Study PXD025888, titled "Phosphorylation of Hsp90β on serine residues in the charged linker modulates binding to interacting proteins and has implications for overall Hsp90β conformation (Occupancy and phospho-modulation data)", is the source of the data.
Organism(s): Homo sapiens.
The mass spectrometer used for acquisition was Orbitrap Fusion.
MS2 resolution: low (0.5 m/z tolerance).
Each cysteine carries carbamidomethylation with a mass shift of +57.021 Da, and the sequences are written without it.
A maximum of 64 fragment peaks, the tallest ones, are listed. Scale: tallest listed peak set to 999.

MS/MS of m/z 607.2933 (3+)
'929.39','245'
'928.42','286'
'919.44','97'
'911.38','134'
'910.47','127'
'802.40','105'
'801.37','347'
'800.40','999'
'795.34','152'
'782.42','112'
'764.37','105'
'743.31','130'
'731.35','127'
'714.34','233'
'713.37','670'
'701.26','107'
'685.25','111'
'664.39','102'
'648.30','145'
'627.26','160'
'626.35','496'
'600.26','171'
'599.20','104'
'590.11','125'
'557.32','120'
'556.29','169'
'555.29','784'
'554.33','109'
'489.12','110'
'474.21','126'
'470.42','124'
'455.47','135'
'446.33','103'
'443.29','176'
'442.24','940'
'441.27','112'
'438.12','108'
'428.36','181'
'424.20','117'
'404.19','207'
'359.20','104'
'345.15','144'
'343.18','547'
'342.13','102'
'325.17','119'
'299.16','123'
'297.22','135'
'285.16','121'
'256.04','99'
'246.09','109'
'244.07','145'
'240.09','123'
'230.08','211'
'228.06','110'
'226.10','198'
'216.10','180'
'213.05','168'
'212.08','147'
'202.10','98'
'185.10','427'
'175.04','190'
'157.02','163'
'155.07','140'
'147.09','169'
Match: SSQTSGTNEQSSAIVSAR[Label:13C(6)15N(4)] (confidence 99%)
PTMs: a heavy SILAC label on R18
Precursor error: -0.1 ppm
Cleavages seen: 11 of 17
Protein: General vesicular transport factor p115 (USO1, O60763)
Position in protein: 765-782
Organism: Homo sapiens
Matched peaks:
147.09 a2
157.02 b2-H2O
175.04 b2
185.10 y1
256.04 y2
325.17 y3-H2O or b7^2
343.18 y3
404.19 b4
424.20 y4-H2O
442.24 y4
443.29 y4 isotope
554.33 b11^2
555.29 y5
556.29 y5 isotope
626.35 y6
627.26 y6 isotope
713.37 y7
714.34 y7 isotope
782.42 y8-H2O
800.40 y8
801.37 y8 isotope
928.42 y9